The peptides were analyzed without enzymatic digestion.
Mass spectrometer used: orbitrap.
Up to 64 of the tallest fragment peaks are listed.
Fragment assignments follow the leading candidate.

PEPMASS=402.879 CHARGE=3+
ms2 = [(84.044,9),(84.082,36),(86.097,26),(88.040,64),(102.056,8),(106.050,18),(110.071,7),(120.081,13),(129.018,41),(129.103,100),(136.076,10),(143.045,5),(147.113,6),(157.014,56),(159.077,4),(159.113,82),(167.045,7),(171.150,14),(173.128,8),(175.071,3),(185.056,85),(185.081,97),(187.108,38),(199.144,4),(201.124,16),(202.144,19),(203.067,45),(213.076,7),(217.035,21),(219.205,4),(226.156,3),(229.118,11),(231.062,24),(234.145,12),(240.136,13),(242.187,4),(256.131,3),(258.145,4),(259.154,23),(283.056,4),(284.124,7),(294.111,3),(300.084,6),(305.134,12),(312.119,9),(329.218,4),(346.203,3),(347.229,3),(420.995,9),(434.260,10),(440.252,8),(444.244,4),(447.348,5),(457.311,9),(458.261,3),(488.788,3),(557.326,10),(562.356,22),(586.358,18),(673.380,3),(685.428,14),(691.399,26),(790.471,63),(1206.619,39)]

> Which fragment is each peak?
84.044 = immonium E-H2O | 84.082 = immonium K-NH3 | 86.097 = immonium L/I | 88.040 = a1 | 102.056 = immonium E | 106.050 = y1 | 203.067 = a2 | 231.062 = b2 | 234.145 = y2 | 300.084 = b3-H2O | 329.218 = y3-H2O | 346.203 = y6^2 | 347.229 = y3 | 434.260 = y4 | 444.244 = internal VEKS | 457.311 = internal KSLK | 458.261 = internal EKSL | 488.788 = y9^2 | 562.356 = y5 | 691.399 = y6 | 790.471 = y7 | 1206.619 = parent

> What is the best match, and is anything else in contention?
{"DDSVVEKSLKS": "firm, 99%"}

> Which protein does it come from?
Mitochondrial proton/calcium exchanger protein (LETM1, O95202), residues 116 to 126.

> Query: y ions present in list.
y1, y2, y3, y4, y5, y6, y7 and y9.